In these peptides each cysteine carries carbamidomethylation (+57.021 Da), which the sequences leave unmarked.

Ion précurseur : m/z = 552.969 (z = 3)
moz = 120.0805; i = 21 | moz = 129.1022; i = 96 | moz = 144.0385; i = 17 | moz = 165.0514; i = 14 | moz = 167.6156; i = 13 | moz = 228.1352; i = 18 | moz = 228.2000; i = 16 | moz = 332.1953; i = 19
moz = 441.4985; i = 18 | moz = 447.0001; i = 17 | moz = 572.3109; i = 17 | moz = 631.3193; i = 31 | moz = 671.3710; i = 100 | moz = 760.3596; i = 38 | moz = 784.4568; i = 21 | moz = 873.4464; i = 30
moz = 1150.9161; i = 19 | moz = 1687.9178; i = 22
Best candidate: KGEGVTVLLENNAGQK (confidence 0.90)
Calculated monoisotopic mass: 1655.8842 Da | Intensity explained: 67% | Bond coverage: 6 of 15 | From protein: Probable endonuclease 4 (nfo, A0A060HHG5) | Organism: Nitrososphaera viennensis | Order not fixed by the main ion series: K1-T6, N11-A13, G14-K16
Fragment annotation:
moz = 120.0805; i = 21; ann = unassigned | moz = 129.1022; i = 96; ann = y1-H2O | moz = 144.0385; i = 17; ann = unassigned | moz = 165.0514; i = 14; ann = unassigned | moz = 167.6156; i = 13; ann = unassigned | moz = 228.1352; i = 18; ann = unassigned | moz = 228.2000; i = 16; ann = unassigned | moz = 332.1953; i = 19; ann = y3
moz = 441.4985; i = 18; ann = unassigned | moz = 447.0001; i = 17; ann = unassigned | moz = 572.3109; i = 17; ann = b6 | moz = 631.3193; i = 31; ann = y6 | moz = 671.3710; i = 100; ann = b7 | moz = 760.3596; i = 38; ann = y7 | moz = 784.4568; i = 21; ann = b8 | moz = 873.4464; i = 30; ann = y8
moz = 1150.9161; i = 19; ann = unassigned | moz = 1687.9178; i = 22; ann = unassigned

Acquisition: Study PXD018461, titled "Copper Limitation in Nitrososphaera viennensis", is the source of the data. Organism(s): Nitrososphaera viennensis EN76. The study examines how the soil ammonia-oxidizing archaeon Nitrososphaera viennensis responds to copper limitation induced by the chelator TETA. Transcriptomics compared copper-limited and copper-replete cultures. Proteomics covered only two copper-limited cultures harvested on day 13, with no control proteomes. Experimental condition: strain: EN76; material: cells; treatment: copper limitation (TETA chelator); time: 13 days; extract: TRIzol protein extract. Protein cleavage by trypsin. MS/MS acquired on Q Exactive Plus. Peaks come from MaxQuant's processed lists, in which most multiply charged fragments are given as 1+.